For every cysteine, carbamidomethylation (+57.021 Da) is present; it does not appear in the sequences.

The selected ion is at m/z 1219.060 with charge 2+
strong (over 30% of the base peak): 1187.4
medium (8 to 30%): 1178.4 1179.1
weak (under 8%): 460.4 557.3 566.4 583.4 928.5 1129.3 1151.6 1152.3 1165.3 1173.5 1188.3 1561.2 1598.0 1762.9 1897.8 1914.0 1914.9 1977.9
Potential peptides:
#1 RGM(+15.99)GAWPSWTLNCQNSDTLAR (confidence 0.60)
Neutral mass: 2436.105 Da
Fragment ions: 460.4 = y4 | 1178.4 = y10 | 1977.9 = b17 | 557.3 = y5-H2O

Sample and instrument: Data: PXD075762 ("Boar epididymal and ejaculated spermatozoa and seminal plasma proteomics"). Sample species: Sus scrofa domesticus. Conditions of this sample: strain: Pietrain; material: epididymal spermatozoa; health: mature fertile; fraction: gel band 18; extract: SDS extraction, SDS-PAGE in-gel tryptic digest. Protease for the digest: trypsin. Fragmentation: CID; instrument: LTQ Orbitrap Velos. Expect fragment mass errors of up to 0.5 m/z.